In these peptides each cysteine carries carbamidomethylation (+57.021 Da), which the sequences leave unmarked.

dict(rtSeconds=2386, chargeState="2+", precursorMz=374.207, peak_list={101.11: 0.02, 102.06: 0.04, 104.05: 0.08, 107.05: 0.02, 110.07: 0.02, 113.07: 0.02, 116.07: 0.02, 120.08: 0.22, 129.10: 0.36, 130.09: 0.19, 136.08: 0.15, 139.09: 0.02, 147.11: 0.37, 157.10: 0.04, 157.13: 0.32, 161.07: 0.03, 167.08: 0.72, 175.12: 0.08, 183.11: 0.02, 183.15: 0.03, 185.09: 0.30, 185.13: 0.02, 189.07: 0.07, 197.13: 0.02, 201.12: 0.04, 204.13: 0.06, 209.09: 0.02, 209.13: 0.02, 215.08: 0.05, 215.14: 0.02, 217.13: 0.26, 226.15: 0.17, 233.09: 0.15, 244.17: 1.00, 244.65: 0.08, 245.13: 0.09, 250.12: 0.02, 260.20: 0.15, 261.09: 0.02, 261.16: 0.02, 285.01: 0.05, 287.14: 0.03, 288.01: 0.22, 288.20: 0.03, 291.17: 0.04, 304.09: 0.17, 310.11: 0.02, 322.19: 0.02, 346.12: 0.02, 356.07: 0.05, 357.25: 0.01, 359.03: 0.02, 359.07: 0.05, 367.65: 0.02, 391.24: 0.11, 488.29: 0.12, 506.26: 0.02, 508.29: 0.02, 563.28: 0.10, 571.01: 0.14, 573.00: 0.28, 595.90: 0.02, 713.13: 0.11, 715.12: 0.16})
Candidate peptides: {"AIGMDLK": "85%", "anything else": "15%"}
Mods: none | Formula: C32H58N8O10S | Theoretical neutral mass: 746.3997 Da | Neutral mass: 746.399 Da | Residues whose order the peaks leave open: A1-I2, M4-D5
Fragment assignments: y1 at 147.11 | y1-H2O at 129.10 | a2 at 157.13 | y1-NH3 at 130.09 | y2 at 260.20 | y5 at 563.28 | M immonium at 104.05 | b2 at 185.13 | K immonium at 101.11 | y4 at 506.26

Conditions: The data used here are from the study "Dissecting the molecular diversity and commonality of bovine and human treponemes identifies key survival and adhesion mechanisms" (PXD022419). Recorded for this sample: material: cell pellet. The digesting enzyme was trypsin. Spectrometer: Q Exactive.